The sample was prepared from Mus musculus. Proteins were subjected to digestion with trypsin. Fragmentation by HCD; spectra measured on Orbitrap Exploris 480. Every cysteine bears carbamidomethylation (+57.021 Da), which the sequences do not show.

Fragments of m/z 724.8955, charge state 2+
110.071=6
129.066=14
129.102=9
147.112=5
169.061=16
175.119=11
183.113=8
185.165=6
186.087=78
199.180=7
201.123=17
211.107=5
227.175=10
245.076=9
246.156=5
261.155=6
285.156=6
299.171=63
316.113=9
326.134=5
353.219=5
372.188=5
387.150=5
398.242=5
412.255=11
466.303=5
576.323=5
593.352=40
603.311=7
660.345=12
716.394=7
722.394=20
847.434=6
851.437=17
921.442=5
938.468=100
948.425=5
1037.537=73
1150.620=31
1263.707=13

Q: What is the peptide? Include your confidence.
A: GQLLVSEEPLHAR, probability 99%

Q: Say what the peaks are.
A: 110.071 is imm(H); 169.061 is b2-NH3; 175.119 is y1; 186.087 is b2; 199.180 is int. LL-CO; 227.175 is int. LL; 246.156 is y2; 299.171 is b3; 412.255 is b4; 576.323 is y5-NH3; 593.352 is y5; 722.394 is y6; 851.437 is y7; 921.442 is y8-NH3; 938.468 is y8; 1037.537 is y9; 1150.620 is y10; 1263.707 is y11

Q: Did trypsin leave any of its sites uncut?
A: Missed sites: 0.

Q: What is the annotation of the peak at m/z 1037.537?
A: The peak at m/z 1037.537 is assigned to y9, which represents the last 9 residues (VSEEPLHAR), charge 1+.

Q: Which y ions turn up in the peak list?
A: y1, y2, y5, y6, y7, y8, y9, y10 and y11.